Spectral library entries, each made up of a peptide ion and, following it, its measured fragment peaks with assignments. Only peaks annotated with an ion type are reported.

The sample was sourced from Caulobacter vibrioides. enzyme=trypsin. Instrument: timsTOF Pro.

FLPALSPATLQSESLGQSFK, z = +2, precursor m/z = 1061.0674
358.210 19 b(3)
369.213 64 int. PALS
429.243 40 b(4)
514.335 53 a(5)
537.297 19 int. PALSPA
542.330 181 b(5)
566.301 17 y(5)
611.353 74 b(6)-H2O
629.362 260 b(6)
746.891 21 y(14)++
748.393 17 y(7)-H2O
766.414 32 y(7)
898.499 21 b(9)
922.469 57 y(18)-NH3++
982.469 39 y(9)
1052.555 47 precursor-NH3++
1093.528 17 y(10)-NH3
1110.525 29 y(10)
1324.696 17 y(12)
1492.756 200 y(14)
1579.793 64 y(15)
1580.793 94 y(15) isotope
1842.944 84 y(18)-H2O
1860.965 999 y(18)
2121.113 796 precursor
Conf.: 99%

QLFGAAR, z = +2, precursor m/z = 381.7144
317.199 131 y(3)
374.211 999 y(4)
504.258 215 y(5)-NH3
521.278 579 y(5)
634.370 205 y(6)
Conf.: 98%

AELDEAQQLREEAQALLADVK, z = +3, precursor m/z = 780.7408
361.206 39 y(3)
629.279 43 b(6)
642.314 36 b(11)++
671.864 77 y(12)++
706.845 35 b(12)++
729.461 112 y(7)
742.356 78 b(13)++
757.332 34 b(7)
882.987 37 y(16)-H2O++
885.397 79 b(8)
889.435 33 b(16)-H2O++
956.502 121 y(17)++
1455.830 171 y(13)
1711.921 162 y(15)
1782.958 255 y(16)
2027.026 446 y(18)
2140.105 379 y(19)
2340.197 999 precursor
Conf.: 95%
Runners-up: AELDEAQQLREEAQGLLAEVK (prob. 5%)